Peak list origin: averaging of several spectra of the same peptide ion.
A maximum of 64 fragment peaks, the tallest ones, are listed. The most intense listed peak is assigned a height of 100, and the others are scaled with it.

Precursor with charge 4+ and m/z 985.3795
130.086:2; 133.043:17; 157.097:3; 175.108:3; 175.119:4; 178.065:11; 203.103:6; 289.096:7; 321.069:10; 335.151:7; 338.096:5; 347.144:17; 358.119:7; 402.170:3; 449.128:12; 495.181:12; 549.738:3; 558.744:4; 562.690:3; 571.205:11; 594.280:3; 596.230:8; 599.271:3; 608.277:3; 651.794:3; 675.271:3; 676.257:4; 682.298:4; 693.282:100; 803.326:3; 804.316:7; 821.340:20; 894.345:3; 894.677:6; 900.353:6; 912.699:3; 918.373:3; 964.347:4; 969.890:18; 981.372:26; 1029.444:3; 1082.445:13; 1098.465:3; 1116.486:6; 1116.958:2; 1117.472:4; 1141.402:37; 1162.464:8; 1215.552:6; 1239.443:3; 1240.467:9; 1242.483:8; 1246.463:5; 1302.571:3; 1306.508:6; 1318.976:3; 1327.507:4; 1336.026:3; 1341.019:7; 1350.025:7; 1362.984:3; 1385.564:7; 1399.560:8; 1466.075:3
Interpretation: TTC[Carbamidomethyl]YRPSYSVSC[Carbamidomethyl]C[Carbamidomethyl]C[Carbamidomethyl]RPQC[Carbamidomethyl]C[Carbamidomethyl]QSVC[Carbamidomethyl]C[Carbamidomethyl]QPTC[Carbamidomethyl]C[Carbamidomethyl]R
Match confidence: 99%
Next best: nothing close
Intensity explained: 87%; Protein: Keratin-associated protein 4-8 (KRTAP4-8, Q9BYQ9); Location: 37-66; Order not shown by the fragments: C3-R5, P6-Y8, C12-R15, P16-Q17
Annotation: imm(C(cam)) = 133.043; a2 = 175.108; y1 = 175.119; b2 = 203.103; int(QC[Carbamidomethyl]) = 289.096; int(C[Carbamidomethyl]C[Carbamidomethyl]) = 321.069; y2 = 335.151; y5++ = 347.144; y6-H2O++ = 402.170; int(QC[Carbamidomethyl]C[Carbamidomethyl]) = 449.128; y3 = 495.181; b9-H2O++ = 549.738; b9++ = 558.744; y8-NH3++ = 562.690; y8++ = 571.205; y4 = 596.230; b10-H2O++ = 599.271; b10++ = 608.277; b11++ = 651.794; y5-H2O = 675.271; y5-NH3 = 676.257; b5 = 682.298; y5 = 693.282; y6-H2O = 803.326; y6-NH3 = 804.316; y6 = 821.340; b21+++ = 900.353; y7-NH3 = 964.347; b15++ = 969.890; y7 = 981.372; b8 = 1029.444; b17++ = 1082.445; b9-H2O = 1098.465; b9 = 1116.486; b9 M+1 = 1117.472; y8 = 1141.402; b18++ = 1162.464; b10 = 1215.552; y9 = 1240.467; b19++ = 1242.483; b11 = 1302.571; b20++ = 1306.508; y19++ = 1318.976; y10 = 1327.507; b21-H2O++ = 1341.019; b21++ = 1350.025; b22++ = 1399.560

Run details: Biological source: Homo sapiens. How were the ions fragmented? By HCD.